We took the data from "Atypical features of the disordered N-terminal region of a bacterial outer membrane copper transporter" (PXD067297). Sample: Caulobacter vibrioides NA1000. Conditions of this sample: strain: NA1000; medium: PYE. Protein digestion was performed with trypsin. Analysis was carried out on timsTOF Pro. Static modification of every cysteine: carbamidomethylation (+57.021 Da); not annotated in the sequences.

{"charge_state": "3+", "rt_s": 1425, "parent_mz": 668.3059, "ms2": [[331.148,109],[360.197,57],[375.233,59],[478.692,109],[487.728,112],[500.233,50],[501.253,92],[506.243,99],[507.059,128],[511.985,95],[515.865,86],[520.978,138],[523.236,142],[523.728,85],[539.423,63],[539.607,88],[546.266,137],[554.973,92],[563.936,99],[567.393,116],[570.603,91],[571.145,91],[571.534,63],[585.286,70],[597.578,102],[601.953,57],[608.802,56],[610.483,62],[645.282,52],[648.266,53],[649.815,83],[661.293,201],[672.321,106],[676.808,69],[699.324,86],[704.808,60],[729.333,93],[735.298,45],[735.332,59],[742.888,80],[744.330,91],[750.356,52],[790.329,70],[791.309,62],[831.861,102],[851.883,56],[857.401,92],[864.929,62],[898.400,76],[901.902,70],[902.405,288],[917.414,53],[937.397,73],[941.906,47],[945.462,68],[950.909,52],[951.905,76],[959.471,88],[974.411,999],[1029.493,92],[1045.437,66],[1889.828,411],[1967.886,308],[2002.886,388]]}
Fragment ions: 360.197 [y4] | 546.266 [y6 +GE] | 661.293 [y7 +D] | 331.148 [y7^2+] | 790.329 [y8 +E] | 974.411 [y10 +PS] | 1045.437 [y11 +A] | 523.236 [y11^2+] | 901.902 [y18^2+] | 1889.828 [y19 +S] | 744.330 [b7] | 857.401 [b8 +I] | 1029.493 [b10 +TA] | 729.333 [b14^2+] | 506.243 [b10-H2O^2+]
Match: LSGDAYHITAPSEDGEGGAR
Estimated probability: 0.99
Competing matches: -
PTMs: none; Formula: C83H127N25O33; Monoisotopic mass: 2001.9028 Da; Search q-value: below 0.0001; Species: Caulobacter vibrioides; Observed mass: 2001.896 Da; Peptide ends: one end was not made by the enzyme; Order not shown by the fragments: G3-H7, P11-S12, G15-E16, G17-R20